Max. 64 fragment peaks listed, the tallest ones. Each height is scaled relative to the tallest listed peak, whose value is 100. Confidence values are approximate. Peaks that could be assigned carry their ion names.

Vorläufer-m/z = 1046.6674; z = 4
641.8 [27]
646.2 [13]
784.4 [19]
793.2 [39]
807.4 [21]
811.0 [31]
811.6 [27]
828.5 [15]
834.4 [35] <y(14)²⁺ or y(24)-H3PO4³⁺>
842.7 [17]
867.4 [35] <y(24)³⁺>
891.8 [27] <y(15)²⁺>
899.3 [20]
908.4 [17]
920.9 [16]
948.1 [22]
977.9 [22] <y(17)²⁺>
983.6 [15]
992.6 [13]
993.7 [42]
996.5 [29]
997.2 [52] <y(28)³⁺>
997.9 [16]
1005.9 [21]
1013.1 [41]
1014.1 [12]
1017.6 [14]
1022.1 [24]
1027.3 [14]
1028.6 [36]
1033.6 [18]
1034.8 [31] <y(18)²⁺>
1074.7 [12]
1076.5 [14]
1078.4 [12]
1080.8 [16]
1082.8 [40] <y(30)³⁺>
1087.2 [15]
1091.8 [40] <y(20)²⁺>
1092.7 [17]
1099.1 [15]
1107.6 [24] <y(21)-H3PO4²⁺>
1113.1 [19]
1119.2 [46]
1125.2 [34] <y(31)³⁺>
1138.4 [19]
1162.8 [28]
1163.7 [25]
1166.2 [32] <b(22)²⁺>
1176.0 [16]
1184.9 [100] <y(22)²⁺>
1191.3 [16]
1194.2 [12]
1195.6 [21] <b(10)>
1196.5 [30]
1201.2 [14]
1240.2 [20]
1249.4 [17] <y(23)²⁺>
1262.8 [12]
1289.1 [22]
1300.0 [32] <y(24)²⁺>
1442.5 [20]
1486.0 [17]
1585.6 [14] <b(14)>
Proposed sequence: FTGYQTIQQQSSSETEGEGGNTADAS[Phospho]S[Phospho]EEEGDRVEDGK
Reliability: 85%
Lower-ranked matches: none close
PTMs: phosphorylation on S26 and phosphorylation on S27 | Mass error: +1.6 ppm | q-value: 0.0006 | Protein: Hepatoma-derived growth factor-related protein 3 (Hdgfl3, Q9JMG7) | Position in protein: 96-133 | Organism: Mus musculus | Order not fixed by the main ion series: F1-I7, S11-E14, G17-E18, D24-K38

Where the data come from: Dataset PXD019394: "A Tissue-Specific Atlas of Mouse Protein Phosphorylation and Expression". The origin of the sample is Mus musculus. Recorded for this sample: run type: fraction series; material: testis; extract: phosphopeptides, SCX-IMAC enrichment; fraction: 5. The protease here was trypsin. Spectra from LTQ Orbitrap, fragmentation method CID. Fragments were measured at unit resolution, so match them within 0.5 m/z.